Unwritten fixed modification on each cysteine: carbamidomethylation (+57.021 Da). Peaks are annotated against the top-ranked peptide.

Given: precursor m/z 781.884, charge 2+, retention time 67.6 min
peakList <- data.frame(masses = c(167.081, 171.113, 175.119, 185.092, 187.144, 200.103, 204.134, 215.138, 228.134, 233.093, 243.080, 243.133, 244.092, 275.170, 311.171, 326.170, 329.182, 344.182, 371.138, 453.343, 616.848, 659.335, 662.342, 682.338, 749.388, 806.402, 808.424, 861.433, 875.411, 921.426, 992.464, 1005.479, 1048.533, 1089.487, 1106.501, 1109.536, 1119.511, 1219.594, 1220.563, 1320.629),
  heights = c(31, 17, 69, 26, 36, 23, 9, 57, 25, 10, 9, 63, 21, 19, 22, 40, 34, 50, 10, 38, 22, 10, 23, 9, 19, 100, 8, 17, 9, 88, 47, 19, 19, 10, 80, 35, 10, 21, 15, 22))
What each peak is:
  175.119 y1+ +R
  662.342 y6+
  749.388 y7+ +S
  806.402 y8+ +G
  921.426 y9+ +D
  992.464 y10+ +A
  1106.501 y11+ +N
  1219.594 y12+ +L
  1320.629 y13+ +T
  243.133 b2+ +IE
  344.182 b3+ +T
  1089.487 y11-NH3+
  326.170 b3-H2O+
  215.138 a2+
  228.134 internal LN
  244.092 internal ADG
  311.171 internal TLN-H2O
  329.182 internal TLN
Shortlist:
1) IETLNADGSGSLTER: 99%
Mods: none
Formula: C63H107N19O27
Theoretical neutral mass: 1561.7584 Da
Matched intensity: 67%
Cleavages seen: 9 of 14
Precursor neutral mass: 1561.753 Da
Order not fixed by the main ion series: I1-E2, G10-E14

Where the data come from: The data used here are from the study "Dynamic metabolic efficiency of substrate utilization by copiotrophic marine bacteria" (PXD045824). The study covers Alteromonas macleodii and Ruegeria pomeroyi DSS-3. Recorded for this sample: strain: DSS-3; material: cells; medium: acetate. Cleaved with trypsin. Spectra from Orbitrap Fusion.